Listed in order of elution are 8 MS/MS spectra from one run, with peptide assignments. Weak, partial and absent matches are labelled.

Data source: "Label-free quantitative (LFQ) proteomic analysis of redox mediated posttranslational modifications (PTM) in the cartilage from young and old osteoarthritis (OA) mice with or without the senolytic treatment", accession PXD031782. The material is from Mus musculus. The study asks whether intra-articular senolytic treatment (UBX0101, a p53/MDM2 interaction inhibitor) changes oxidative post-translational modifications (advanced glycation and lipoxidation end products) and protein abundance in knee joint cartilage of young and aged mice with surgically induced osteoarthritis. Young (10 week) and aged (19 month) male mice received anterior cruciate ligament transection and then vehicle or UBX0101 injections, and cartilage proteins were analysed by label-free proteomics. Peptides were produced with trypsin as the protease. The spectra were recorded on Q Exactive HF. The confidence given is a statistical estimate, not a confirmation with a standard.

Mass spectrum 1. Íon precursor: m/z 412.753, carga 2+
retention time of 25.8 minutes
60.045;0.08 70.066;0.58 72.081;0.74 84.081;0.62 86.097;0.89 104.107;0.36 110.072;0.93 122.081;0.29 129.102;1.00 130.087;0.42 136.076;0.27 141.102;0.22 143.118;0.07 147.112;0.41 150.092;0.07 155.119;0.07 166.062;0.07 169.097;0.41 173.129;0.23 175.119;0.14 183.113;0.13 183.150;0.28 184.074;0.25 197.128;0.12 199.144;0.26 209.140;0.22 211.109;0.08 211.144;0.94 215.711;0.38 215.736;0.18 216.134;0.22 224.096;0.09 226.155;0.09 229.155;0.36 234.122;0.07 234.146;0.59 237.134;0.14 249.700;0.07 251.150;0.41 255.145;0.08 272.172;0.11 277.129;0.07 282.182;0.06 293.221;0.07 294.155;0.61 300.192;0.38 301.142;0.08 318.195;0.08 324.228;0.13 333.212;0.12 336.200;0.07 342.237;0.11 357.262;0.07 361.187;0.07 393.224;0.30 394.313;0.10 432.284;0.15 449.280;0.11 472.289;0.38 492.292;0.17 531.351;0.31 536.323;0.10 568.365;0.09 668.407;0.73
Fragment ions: 60.045 [immonium S], 72.081 [immonium V], 84.081 [immonium K-NH3], 86.097 [immonium L/I], 110.072 [immonium H], 129.102 [a1], 130.087 [y1-NH3], 147.112 [y1], 199.144 [internal-VV], 209.140 [internal-HV-CO], 216.134 [y2-H2O], 234.146 [y2], 237.134 [internal-HV], 294.155 [b2], 333.212 [y3], 336.200 [internal-HVV], 393.224 [b3], 432.284 [y4], 492.292 [b4], 531.351 [y5], 668.407 [y6]
Proposed sequence: [Carbamyl]-LHVVVSK - good, 90%
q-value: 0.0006
Order not shown by the fragments: none

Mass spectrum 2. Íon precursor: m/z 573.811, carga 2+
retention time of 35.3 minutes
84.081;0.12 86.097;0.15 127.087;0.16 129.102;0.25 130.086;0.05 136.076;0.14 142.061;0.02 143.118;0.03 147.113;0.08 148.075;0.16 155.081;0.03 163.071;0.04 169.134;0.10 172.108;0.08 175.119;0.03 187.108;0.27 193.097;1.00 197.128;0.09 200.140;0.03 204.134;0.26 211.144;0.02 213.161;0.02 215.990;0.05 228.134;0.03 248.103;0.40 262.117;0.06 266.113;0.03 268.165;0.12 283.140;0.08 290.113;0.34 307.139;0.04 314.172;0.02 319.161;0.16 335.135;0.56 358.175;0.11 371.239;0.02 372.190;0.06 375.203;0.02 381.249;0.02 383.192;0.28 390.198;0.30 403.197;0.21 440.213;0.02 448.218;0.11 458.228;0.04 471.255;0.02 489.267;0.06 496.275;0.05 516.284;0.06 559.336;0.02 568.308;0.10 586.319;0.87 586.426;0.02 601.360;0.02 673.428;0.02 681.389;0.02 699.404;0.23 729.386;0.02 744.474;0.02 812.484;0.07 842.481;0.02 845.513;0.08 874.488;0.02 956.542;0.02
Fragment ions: 84.081 [immonium K-NH3], 86.097 [immonium L/I], 129.102 [y1-H2O], 130.086 [y1-NH3], 136.076 [immonium Y], 147.113 [y1], 169.134 [internal-PV-CO], 187.108 [y2-NH3], 193.097 [a1], 197.128 [internal-PV], 200.140 [internal-NI-CO], 204.134 [y2], 211.144 [internal-LP], 228.134 [internal-NI], 268.165 [internal-PVA], 307.139 [a2], 319.161 [y3], 335.135 [b2], 372.190 [y4-H2O], 381.249 [internal-LPVA], 383.192 [internal-PVAD], 390.198 [y4], 440.213 [internal-PVADG], 448.218 [b3], 471.255 [y5-H2O], 489.267 [y5], 568.308 [y6-H2O], 586.319 [y6], 681.389 [y7-H2O], 699.404 [y7], 812.484 [y8]
Proposed sequence: [Carbamidomethyl]-YNILPVADGK - fair, 75%

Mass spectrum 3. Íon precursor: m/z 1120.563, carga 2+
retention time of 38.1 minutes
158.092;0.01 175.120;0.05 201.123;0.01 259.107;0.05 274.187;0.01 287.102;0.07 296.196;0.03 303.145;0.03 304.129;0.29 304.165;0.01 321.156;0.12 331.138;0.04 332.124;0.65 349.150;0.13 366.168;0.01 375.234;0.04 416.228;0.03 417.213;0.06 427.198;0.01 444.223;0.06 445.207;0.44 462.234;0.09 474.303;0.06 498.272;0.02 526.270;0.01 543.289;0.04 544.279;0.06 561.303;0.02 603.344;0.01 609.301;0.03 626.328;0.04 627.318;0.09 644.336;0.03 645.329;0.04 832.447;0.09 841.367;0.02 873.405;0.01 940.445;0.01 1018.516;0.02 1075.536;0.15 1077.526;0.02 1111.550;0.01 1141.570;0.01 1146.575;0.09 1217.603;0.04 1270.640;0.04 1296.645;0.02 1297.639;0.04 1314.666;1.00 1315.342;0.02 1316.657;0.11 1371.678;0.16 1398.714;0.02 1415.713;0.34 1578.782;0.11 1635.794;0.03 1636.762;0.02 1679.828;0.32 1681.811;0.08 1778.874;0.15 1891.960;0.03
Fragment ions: -
Proposed sequence: no peptide assigned

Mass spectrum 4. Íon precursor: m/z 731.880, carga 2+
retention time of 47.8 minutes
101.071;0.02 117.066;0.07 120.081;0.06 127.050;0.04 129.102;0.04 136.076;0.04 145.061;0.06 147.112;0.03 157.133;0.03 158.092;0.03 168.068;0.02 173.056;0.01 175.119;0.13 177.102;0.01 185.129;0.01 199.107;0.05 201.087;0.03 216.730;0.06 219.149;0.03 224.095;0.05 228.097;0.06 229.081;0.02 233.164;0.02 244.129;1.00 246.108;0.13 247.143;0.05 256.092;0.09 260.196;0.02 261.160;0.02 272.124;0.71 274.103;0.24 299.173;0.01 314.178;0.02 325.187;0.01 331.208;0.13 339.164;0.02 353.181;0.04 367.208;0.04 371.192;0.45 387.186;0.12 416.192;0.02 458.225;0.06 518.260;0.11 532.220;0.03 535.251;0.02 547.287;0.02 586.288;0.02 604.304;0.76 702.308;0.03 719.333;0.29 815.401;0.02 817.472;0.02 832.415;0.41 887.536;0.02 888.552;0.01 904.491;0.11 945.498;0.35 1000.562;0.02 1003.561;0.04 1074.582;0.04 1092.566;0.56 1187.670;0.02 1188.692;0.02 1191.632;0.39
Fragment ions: 120.081 [immonium F], 145.061 [a1], 158.092 [y1-NH3], 173.056 [b1], 175.119 [y1], 219.149 [internal-VF-CO], 233.164 [internal-FL-CO], 244.129 [a2], 247.143 [internal-VF], 256.092 [internal-GSE-H2O], 261.160 [internal-FL], 272.124 [b2], 274.103 [internal-GSE], 314.178 [y3-NH3], 331.208 [y3], 353.181 [b3-H2O], 371.192 [b3], 518.260 [b4], 547.287 [y5], 586.288 [y6-H2O], 604.304 [y6], 702.308 [y7-NH3], 719.333 [y7], 832.415 [y8], 945.498 [y9], 1092.566 [y10], 1191.632 [y11]
Proposed sequence: [Carbamidomethyl]-DVVFLIDGSEGVR - good, 85%
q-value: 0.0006
Order not shown by the fragments: S9-E10, G11-V12

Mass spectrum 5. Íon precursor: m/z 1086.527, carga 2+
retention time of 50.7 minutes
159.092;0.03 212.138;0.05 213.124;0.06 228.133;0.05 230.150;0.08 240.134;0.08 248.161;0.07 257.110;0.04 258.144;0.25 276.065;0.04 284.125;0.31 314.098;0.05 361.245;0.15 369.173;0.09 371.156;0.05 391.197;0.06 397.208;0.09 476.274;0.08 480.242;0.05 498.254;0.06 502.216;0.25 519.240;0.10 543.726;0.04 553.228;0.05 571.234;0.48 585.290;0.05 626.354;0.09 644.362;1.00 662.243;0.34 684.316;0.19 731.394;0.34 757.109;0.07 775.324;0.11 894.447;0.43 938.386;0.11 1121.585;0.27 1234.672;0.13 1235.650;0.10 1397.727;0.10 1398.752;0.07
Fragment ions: 228.133 [internal-LN], 230.150 [a2], 240.134 [b2-H2O], 248.161 [y2], 258.144 [b2], 276.065 [internal-DC[Carbamidomethyl]], 284.125 [internal-PAD], 361.245 [y3], 369.173 [b3-H2O], 371.156 [internal-SPAD], 391.197 [internal-YLN], 397.208 [internal-PADL], 476.274 [y4], 498.254 [internal-PADLT], 502.216 [b4], 626.354 [y6-H2O], 644.362 [y6], 662.243 [b5], 731.394 [y7], 775.324 [b6], 894.447 [y8], 938.386 [b7], 1121.585 [y10], 1234.672 [y11], 1397.727 [y12]
Proposed sequence: [Carbamidomethyl]-ISEDC[Carbamidomethyl]LYLNIYSPADLTK - fair, 75%

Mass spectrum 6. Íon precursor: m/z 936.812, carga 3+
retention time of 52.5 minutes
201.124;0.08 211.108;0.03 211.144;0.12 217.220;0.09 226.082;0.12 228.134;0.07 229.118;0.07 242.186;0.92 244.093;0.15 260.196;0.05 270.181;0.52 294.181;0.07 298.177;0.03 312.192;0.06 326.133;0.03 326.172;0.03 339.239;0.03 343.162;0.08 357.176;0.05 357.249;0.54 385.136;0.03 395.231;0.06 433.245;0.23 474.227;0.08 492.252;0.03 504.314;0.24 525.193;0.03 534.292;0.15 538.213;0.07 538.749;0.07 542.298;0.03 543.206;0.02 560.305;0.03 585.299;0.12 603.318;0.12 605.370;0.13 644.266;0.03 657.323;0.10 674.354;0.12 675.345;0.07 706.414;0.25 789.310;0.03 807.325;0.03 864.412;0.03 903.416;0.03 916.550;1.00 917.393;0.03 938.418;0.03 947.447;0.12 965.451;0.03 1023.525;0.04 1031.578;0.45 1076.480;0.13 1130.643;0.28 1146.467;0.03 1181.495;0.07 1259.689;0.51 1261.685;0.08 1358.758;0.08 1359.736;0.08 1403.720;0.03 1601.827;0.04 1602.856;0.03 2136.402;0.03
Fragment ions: 201.124 [internal-EV-CO], 211.108 [internal-EV-H2O], 211.144 [internal-PI], 226.082 [internal-NE-H2O], 228.134 [internal-IN], 229.118 [internal-EV], 242.186 [a2], 244.093 [internal-NE], 260.196 [y2], 270.181 [b2], 294.181 [y5-H2O++], 312.192 [internal-PIT], 326.172 [internal-DPI], 339.239 [y3-H2O], 343.162 [internal-NEV], 357.176 [internal-EIN], 357.249 [y3], 433.245 [b3], 504.314 [y4], 534.292 [b4], 560.305 [internal-PITTF], 603.318 [b5-H2O], 605.370 [y5], 674.354 [b6-H2O], 706.414 [y6], 864.412 [b8], 916.550 [y8], 947.447 [b9-H2O], 965.451 [b9], 1031.578 [y9], 1076.480 [b10-H2O], 1130.643 [y10], 1259.689 [y11], 1358.758 [y12]
Proposed sequence: [Carbamidomethyl]-IVYTSADGTEINEVEVDPITTFPLK - fair, 70%

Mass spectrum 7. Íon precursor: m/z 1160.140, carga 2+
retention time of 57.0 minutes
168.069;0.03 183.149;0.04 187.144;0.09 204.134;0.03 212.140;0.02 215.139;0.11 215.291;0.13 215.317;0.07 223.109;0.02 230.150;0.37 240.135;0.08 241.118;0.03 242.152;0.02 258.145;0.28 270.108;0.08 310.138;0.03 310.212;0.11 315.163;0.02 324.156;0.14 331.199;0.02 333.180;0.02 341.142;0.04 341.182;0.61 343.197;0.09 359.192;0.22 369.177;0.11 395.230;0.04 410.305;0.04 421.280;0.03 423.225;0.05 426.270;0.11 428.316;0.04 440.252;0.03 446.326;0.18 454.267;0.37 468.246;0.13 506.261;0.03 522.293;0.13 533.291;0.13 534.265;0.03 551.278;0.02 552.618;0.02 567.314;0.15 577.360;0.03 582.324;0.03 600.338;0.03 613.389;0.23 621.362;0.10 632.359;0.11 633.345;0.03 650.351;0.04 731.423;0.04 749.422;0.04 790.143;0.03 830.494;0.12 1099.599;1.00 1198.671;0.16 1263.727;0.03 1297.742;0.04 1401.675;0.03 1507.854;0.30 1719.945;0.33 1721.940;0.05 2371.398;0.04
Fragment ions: 187.144 [internal-LT-CO], 204.134 [y2], 215.139 [internal-LT], 230.150 [a2], 240.135 [b2-H2O], 242.152 [internal-IQ], 258.145 [b2], 270.108 [internal-PGD], 310.138 [internal-PDP], 310.212 [internal-PIV], 315.163 [y3-H2O], 331.199 [a3], 333.180 [y3], 341.142 [internal-QPD], 341.182 [b3-H2O], 343.197 [internal-TIQ], 359.192 [b3], 369.177 [internal-VPGD], 423.225 [internal-PDPI], 440.252 [internal-TIQP], 454.267 [b4-H2O], 468.246 [internal-PGDVV], 522.293 [internal-PDPIV], 533.291 [y5], 567.314 [internal-PGDVVV], 582.324 [b5-H2O], 600.338 [b5], 621.362 [internal-PDPIVV], 632.359 [y6], 731.423 [y7], 830.494 [y8], 1099.599 [y11], 1198.671 [y12], 1297.742 [y13], 1507.854 [y15], 1719.945 [y17]
Proposed sequence: [Carbamidomethyl]-SLTIQPDPIVVPGDVVVSLEGK - fair, 75%

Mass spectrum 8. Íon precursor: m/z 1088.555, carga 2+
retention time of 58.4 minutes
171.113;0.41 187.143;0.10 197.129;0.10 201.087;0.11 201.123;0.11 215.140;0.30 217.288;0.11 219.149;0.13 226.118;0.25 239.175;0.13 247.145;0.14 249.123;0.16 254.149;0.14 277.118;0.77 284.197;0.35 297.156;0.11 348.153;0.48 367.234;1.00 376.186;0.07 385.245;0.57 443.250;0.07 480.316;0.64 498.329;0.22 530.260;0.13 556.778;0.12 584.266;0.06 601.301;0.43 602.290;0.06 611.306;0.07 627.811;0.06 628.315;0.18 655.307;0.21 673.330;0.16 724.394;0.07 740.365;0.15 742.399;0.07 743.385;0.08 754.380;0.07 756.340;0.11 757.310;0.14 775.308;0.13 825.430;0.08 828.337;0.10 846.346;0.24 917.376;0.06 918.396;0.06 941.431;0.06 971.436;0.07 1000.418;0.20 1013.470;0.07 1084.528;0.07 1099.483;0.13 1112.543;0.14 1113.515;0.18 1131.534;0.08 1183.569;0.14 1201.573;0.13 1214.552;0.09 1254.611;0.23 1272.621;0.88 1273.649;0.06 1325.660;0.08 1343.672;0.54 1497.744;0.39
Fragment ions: 171.113 [b2], 197.129 [y2-H2O], 201.087 [internal-EA], 201.123 [internal-TV], 215.140 [y2], 219.149 [internal-VF-CO], 247.145 [internal-VF], 249.123 [internal-FE-CO], 277.118 [internal-FE], 284.197 [b3], 348.153 [internal-FEA], 367.234 [b4-H2O], 376.186 [internal-VFE], 385.245 [b4], 443.250 [internal-LTID], 480.316 [b5-H2O], 498.329 [b5], 724.394 [b7-H2O], 742.399 [b7], 825.430 [b8-H2O], 1112.543 [b11-H2O], 1254.611 [b13-H2O], 1272.621 [b13], 1325.660 [b14-H2O], 1343.672 [b14], 1497.744 [b16-H2O]
Proposed sequence: AVLTIDETGTEAAAATVFEAVP - good, 90%
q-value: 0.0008
Order not shown by the fragments: A1-V2, D6-E7, T8-A13, A15-A20, V21-P22